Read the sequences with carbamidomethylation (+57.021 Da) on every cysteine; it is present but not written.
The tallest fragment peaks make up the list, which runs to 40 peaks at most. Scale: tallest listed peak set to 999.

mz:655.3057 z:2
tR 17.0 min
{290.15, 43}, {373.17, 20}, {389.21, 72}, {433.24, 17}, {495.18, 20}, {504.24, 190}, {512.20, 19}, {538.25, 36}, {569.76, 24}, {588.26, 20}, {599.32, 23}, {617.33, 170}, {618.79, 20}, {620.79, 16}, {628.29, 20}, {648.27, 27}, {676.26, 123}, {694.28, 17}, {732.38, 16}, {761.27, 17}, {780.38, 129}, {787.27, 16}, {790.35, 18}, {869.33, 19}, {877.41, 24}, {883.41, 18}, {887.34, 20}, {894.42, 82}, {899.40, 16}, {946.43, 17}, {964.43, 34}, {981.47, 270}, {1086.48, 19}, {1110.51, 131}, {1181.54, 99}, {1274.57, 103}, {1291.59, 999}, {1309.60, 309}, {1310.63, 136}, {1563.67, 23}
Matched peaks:
* 290.15 = y2
* 389.21 = y3
* 504.24 = y4
* 599.32 = y5-H2O
* 617.33 = y5
* 676.26 = b6-NH3
* 780.38 = y6
* 877.41 = y7-NH3
* 894.42 = y7
* 964.43 = y8-NH3
* 981.47 = y8
* 1110.51 = y9
* 1181.54 = y10
* 1309.60 = prec
Putative peptide: QAESNYLDVDR, near certain
Mass error: +1.7 ppm
Residues whose order the peaks leave open: D10-R11

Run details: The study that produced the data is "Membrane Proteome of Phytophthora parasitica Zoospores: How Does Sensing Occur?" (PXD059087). The sample is from Phytophthora nicotianae. Recorded for this sample: material: zoospore cell body membrane fraction; time: zoospore stage; medium: V8 liquid medium, then 2% water agar for 7 days, zoospores released in water; extract: membrane-enriched (Mem-PER), SDS-PAGE gel band in-gel tryptic digest. Protease: trypsin. Acquisition instrument: timsTOF Pro.